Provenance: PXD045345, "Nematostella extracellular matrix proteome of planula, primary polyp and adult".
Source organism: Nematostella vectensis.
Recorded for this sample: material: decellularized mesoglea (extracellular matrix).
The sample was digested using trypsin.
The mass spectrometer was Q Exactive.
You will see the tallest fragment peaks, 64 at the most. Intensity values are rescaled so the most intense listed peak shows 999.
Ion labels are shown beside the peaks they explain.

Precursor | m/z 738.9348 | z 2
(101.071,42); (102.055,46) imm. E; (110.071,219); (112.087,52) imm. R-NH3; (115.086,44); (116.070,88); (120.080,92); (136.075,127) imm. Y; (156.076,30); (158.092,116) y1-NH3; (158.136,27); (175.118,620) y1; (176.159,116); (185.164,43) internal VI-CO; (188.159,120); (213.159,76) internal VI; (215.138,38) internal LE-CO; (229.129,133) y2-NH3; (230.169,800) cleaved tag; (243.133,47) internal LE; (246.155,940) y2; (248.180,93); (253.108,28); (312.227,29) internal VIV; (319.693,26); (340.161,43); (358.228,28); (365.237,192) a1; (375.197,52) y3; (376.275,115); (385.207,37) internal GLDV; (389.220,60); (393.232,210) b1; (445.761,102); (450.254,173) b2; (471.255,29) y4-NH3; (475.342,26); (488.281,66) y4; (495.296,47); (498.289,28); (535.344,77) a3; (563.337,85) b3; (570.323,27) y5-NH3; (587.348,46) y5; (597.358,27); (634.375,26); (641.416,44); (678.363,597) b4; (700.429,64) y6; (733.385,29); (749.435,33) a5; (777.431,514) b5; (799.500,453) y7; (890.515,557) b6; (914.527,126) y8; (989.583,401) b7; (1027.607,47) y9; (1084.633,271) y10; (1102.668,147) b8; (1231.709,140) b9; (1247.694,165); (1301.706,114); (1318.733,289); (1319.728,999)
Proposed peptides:
1. [+229.1629]-YGLDVIVLEAR | very high, 99%
Modifications: a TMT 6/10/11-plex tag on the N-terminus
Precursor error: -0.0 ppm
Intensity explained: 71%
Cleavages seen: 10 of 10
Protein match: Amine oxidase (NEMVEDRAFT_v1g136792, A7SXJ4)
Protein positions: 14-24
Species: Nematostella vectensis
Residues the ladder does not order: none